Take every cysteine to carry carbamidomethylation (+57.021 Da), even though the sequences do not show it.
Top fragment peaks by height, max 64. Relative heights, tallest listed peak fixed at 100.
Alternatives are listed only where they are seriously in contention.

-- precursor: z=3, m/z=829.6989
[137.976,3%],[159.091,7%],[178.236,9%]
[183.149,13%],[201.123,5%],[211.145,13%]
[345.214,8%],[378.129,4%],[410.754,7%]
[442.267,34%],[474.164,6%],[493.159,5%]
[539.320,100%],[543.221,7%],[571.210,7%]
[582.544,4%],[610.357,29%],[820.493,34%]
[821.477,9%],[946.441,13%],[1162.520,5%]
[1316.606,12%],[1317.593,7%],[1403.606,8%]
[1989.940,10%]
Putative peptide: ETDGWDDFDIDDNEPIAPPPTK (60%)
Neutral mass: 2486.075 Da
Explained peaks:
- y(5), 539.320
- y(8), 820.493
- y(4), 442.267
- y(6), 610.357
- int PI, 211.145
- int PI-28, 183.149
- y(3), 345.214
- W immonium, 159.091
- y(8)^2+, 410.754
- int DGWD, 474.164
- int DDFD, 493.159
- int DDF, 378.129

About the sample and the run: The study's record names Spodoptera frugiperda and Trichoplusia ni. The sample: strain: High Five; material: cells; extract: tryptic peptides, high pH reversed-phase prefractionated; method: MaxQuant Andromeda peak list, HCD FTMS. Proteolysis was carried out with trypsin. Fragments with a clear isotope pattern were recalculated as singly charged ions.